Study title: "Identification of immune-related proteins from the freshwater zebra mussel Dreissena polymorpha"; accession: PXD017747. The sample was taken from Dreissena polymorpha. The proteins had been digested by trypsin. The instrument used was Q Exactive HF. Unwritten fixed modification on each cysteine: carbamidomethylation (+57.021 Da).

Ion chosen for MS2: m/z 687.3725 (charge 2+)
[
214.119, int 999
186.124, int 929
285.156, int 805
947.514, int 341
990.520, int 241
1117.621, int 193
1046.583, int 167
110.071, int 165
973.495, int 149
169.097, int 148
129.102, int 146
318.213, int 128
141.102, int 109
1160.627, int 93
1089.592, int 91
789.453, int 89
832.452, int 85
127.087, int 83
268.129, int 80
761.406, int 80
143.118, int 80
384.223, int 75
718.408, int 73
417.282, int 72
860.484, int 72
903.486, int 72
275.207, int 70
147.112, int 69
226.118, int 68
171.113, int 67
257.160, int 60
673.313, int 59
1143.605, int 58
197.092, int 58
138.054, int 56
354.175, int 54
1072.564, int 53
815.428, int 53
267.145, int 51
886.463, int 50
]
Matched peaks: 129.102 is y1-H2O+ | 143.118 is int(VA-CO) | 147.112 is y1+ | 171.113 is int(VA) | 186.124 is a2+ | 197.092 is b2-NH3+ | 214.119 is b2+ | 257.160 is a3+ | 267.145 is b3-H2O+ | 268.129 is b3-NH3+ | 285.156 is b3+ | 318.213 is y2+ | 384.223 is b4+ | 417.282 is y3+ | 815.428 is y7-NH3+ | 832.452 is y7+ | 886.463 is y8-NH3+ | 903.486 is y8+ | 973.495 is y9-NH3+ | 990.520 is y9+ | 1072.564 is y10-NH3+ | 1089.592 is y10+ | 1143.605 is y11-NH3+ | 1160.627 is y11+
First choice: NVAVSAATNEVK[Carbamyl]K
Estimated confidence: 90%
Modified residues: carbamylation on K12
Formula: C57H100N18O21
Cleavages seen: 8 of 12
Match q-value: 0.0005
Protein's organism: Dreissena polymorpha
Measured neutral mass: 1372.730 Da